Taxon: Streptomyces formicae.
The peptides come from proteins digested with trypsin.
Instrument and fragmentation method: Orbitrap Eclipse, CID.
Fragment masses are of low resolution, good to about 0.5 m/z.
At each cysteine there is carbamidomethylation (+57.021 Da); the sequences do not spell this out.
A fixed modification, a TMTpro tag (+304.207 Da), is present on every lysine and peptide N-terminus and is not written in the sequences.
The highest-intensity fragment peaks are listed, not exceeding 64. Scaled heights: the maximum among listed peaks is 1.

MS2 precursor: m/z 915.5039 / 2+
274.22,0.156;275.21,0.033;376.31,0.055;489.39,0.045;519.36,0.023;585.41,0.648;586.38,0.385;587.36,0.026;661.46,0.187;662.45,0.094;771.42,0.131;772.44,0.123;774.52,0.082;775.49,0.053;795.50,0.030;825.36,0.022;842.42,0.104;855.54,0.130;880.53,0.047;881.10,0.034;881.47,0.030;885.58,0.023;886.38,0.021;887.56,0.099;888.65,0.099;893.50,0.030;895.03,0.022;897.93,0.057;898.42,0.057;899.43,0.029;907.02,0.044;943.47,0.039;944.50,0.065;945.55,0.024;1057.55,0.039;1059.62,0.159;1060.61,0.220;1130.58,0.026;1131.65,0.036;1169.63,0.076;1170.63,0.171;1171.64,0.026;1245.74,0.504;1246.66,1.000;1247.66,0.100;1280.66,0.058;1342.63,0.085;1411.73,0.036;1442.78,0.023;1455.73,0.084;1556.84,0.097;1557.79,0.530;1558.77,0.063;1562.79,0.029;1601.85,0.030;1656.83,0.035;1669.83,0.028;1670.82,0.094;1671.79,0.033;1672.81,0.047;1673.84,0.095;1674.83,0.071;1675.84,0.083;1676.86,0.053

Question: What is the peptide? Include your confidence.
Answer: ALGDLLGDADPVDVR, almost certain

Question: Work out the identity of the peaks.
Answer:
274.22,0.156 y2;275.21,0.033 n/a;376.31,0.055 b1;489.39,0.045 b2;519.36,0.023 n/a;585.41,0.648 y5;586.38,0.385 n/a;587.36,0.026 n/a;661.46,0.187 b4;662.45,0.094 b4 iso1;771.42,0.131 y7;772.44,0.123 n/a;774.52,0.082 b5;775.49,0.053 b5 iso1;795.50,0.030 n/a;825.36,0.022 n/a;842.42,0.104 n/a;855.54,0.130 n/a;880.53,0.047 n/a;881.10,0.034 n/a;881.47,0.030 n/a;885.58,0.023 n/a;886.38,0.021 n/a;887.56,0.099 b6;888.65,0.099 n/a;893.50,0.030 n/a;895.03,0.022 n/a;897.93,0.057 n/a;898.42,0.057 n/a;899.43,0.029 n/a;907.02,0.044 n/a;943.47,0.039 y9;944.50,0.065 b7;945.55,0.024 b7 iso1;1057.55,0.039 n/a;1059.62,0.159 b8;1060.61,0.220 n/a;1130.58,0.026 b9;1131.65,0.036 n/a;1169.63,0.076 y11;1170.63,0.171 n/a;1171.64,0.026 n/a;1245.74,0.504 b10;1246.66,1.000 n/a;1247.66,0.100 n/a;1280.66,0.058 n/a;1342.63,0.085 b11;1411.73,0.036 n/a;1442.78,0.023 n/a;1455.73,0.084 n/a;1556.84,0.097 b13;1557.79,0.530 n/a;1558.77,0.063 n/a;1562.79,0.029 n/a;1601.85,0.030 n/a;1656.83,0.035 n/a;1669.83,0.028 n/a;1670.82,0.094 n/a;1671.79,0.033 n/a;1672.81,0.047 n/a;1673.84,0.095 n/a;1674.83,0.071 n/a;1675.84,0.083 n/a;1676.86,0.053 n/a

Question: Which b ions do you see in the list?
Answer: b1, b2, b4, b5, b6, b7, b8, b9, b10, b11 and b13.

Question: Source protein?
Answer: MOSC domain-containing protein (KY5_3306c, A0A291QA53), residues 125 to 139.

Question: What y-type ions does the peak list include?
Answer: y2, y5, y7, y9 and y11.

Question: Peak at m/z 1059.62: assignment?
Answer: m/z 1059.62, ion b8, the first 8 residues (ALGDLLGD), charge 1+.